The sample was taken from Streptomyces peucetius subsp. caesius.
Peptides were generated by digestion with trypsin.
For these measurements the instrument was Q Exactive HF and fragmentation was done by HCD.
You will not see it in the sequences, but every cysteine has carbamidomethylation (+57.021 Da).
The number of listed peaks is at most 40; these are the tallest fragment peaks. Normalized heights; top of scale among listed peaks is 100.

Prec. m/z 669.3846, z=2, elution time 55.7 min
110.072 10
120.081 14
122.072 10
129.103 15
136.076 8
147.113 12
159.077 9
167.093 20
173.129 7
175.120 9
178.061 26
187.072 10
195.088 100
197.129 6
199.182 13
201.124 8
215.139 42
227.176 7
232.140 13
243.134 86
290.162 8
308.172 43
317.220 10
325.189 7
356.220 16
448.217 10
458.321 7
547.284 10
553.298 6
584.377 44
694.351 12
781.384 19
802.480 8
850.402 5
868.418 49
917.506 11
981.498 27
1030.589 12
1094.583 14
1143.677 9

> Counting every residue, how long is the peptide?
The peptide has 13 residues.

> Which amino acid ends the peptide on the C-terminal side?
Lysine, K.

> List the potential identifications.
GHLLDAFPGLGLK
Probability correct: 99%

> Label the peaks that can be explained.
110.072 is Imm-H, 120.081 is Imm-F, 129.103 is y1-H2O, 147.113 is y1, 159.077 is DA-CO internal, 167.093 is a2, 187.072 is DA internal, 195.088 is b2, 199.182 is LL-CO internal, 227.176 is LL internal, 290.162 is b3-H2O, 308.172 is b3, 317.220 is y3, 325.189 is PGLG internal, 584.377 is y6, 802.480 is y8, 917.506 is y9, 1030.589 is y10, 1143.677 is y11
Likely co-fragmented peptide: LEILSSFVSEGR (2+), giving 175.120 is y1, 232.140 is y2, 243.134 is b2, 356.220 is b3, 448.217 is y4, 547.284 is y5, 694.351 is y6, 781.384 is y7, 868.418 is y8, 981.498 is y9, 1094.583 is y10